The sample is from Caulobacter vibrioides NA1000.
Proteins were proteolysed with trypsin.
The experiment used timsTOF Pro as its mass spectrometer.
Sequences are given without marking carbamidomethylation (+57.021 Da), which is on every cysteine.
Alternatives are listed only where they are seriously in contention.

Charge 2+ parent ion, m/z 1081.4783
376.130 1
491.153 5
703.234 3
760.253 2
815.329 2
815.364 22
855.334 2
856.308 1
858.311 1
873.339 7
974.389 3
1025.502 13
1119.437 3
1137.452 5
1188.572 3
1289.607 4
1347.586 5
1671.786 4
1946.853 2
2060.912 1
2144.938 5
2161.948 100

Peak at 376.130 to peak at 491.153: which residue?
Difference 115.023, in line with aspartate (D) (residue mass 115.027).

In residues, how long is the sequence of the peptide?
20 residues in total.

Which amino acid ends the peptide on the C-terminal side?
R, that is, arginine.

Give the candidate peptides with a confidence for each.
TNCDPDGITYPIPGNDDAAR
Confidence: firm

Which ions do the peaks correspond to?
- 376.130: b3
- 491.153: b4
- 703.234: b6
- 760.253: b7
- 815.364: y8
- 855.334: b8-H2O
- 856.308: b8-NH3
- 873.339: b8
- 974.389: b9
- 1025.502: y10
- 1119.437: b10-H2O
- 1137.452: b10
- 1188.572: y11
- 1289.607: y12
- 1347.586: b12
- 1671.786: y16
- 1946.853: y18
- 2060.912: y19
- 2161.948: precursor

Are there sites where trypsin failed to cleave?
No.

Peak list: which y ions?
y8, y10, y11, y12, y16, y18 and y19.